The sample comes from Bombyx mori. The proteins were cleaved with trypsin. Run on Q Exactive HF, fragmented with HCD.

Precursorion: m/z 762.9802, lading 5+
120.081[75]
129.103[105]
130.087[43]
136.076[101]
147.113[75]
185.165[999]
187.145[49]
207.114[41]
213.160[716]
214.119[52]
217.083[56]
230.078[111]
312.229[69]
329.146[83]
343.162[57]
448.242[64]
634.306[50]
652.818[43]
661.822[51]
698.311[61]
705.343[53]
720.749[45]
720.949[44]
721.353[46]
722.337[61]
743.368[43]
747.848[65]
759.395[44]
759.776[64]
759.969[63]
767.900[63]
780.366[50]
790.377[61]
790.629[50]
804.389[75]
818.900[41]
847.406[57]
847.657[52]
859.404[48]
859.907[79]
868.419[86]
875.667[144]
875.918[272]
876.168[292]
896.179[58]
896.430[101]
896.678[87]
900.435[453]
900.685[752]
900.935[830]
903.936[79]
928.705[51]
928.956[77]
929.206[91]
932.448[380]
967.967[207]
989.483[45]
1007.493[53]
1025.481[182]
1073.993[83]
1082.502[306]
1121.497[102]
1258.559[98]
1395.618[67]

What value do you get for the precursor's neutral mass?
3809.865 Da, i.e. (m/z − 1.00728) × 5.

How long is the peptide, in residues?
37 residues in total.

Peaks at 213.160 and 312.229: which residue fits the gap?
Subtraction gives 99.069, which matches the residue mass of valine (V) (99.068).

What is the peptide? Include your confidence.
1) VLVNDIAAHQASVDTLNDAGAQIVHHGTEEAGETAEK, confident, 99%

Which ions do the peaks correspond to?
147.113 is y1, 448.242 is y4, 634.306 is y6, 705.343 is y7, 1121.497 is y11, 1258.559 is y12, 1395.618 is y13, 698.311 is y13++, 747.848 is y14++, 804.389 is y15++, 868.419 is y16++, 903.936 is y17++, 932.448 is y18++, 967.967 is y19++, 1025.481 is y20++, 1082.502 is y21++, 213.160 is b2, 312.229 is b3, 767.900 is b15++, 129.103 is y1-H2O, 130.087 is y1-NH3, 859.907 is y16-NH3++, 1073.993 is y21-NH3++, 185.165 is a2, 214.119 is int VN, 217.083 is int DT, 230.078 is int ND, 329.146 is int VND, 343.162 is int NDI

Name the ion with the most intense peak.
Peak m/z 185.165 -> a2: the first 2 residues (VL), charge 1+, minus CO.

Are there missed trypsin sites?
No site was missed.

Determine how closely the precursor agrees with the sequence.
Calculated m/z: 762.9764; error: +5.0 ppm.

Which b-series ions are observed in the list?
b2, b3 and b15.